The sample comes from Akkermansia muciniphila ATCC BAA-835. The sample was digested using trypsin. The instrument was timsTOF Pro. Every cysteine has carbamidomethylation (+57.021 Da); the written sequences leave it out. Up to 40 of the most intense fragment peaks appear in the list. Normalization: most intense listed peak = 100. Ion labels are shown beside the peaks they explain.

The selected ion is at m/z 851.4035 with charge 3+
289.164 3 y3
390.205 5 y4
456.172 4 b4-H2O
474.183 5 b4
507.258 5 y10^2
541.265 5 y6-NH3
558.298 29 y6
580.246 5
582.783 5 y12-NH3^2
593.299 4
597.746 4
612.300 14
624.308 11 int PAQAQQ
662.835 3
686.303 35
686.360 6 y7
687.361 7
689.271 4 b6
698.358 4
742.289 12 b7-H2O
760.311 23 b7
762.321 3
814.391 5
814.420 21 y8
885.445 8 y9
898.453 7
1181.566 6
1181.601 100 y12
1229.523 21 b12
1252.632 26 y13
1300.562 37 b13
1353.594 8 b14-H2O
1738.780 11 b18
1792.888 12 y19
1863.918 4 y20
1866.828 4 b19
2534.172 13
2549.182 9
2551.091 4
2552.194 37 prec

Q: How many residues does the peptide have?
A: Residues: 26.

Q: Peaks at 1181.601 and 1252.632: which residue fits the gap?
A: Subtraction gives 71.031, which matches the residue mass of alanine (A) (71.037).

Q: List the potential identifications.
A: NETENTAPATEAAAPAQAQQPATGGR
Est. probability: 99%

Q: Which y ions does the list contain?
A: y3, y4, y6, y7, y8, y9, y10, y12, y13, y19 and y20.

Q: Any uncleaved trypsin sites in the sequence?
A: No site was missed.

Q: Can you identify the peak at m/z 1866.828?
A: That's b19 at m/z 1866.828, in other words the first 19 residues (NETENTAPATEAAAPAQAQ), charge 1+.